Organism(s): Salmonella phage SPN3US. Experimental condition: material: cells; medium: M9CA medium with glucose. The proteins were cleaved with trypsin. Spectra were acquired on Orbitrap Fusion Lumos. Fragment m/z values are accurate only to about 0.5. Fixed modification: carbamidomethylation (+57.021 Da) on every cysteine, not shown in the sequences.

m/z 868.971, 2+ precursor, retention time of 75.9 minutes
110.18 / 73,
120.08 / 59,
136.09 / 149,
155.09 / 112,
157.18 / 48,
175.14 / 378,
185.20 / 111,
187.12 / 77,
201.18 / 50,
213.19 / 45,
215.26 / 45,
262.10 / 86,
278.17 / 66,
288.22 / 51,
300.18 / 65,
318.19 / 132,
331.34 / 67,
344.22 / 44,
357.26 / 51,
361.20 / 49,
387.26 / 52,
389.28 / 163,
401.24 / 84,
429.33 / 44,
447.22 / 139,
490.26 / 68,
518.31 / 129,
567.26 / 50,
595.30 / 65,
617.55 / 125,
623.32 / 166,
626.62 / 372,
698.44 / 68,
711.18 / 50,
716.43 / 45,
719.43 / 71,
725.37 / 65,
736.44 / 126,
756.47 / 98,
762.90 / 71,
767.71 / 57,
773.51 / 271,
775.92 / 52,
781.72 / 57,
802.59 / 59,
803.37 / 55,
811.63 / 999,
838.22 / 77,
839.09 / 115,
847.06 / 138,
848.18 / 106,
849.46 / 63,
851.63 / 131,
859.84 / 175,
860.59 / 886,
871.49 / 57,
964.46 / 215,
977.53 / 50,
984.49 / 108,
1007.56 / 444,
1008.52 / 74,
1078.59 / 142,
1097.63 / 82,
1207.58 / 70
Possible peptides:
  DALGEHILDRVETIR [0.99]
PTMs: none
Molecular formula: C74H125N23O25
Calculated monoisotopic mass: 1735.9217 Da
Matched intensity: 48%
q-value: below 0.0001
Order taken from the database: R10-V11
Labelled peaks:
m/z 110.18: imm. H
m/z 157.18: y1-H2O
m/z 175.14: y1
m/z 187.12: b2
m/z 288.22: y2
m/z 300.18: b3
m/z 357.26: b4
m/z 389.28: y3
m/z 518.31: y4
m/z 595.30: a6
m/z 617.55: y10-H2O(2+) or y5
m/z 623.32: b6
m/z 626.62: y10(2+)
m/z 736.44: b7
m/z 756.47: y6-NH3
m/z 773.51: y6
m/z 775.92: y13(2+)
m/z 811.63: y14(2+)
m/z 849.46: b8
m/z 859.84: precursor-H2O(2+)
m/z 871.49: y7-NH3
m/z 964.46: b9
m/z 984.49: y8-NH3
m/z 1097.63: y9-NH3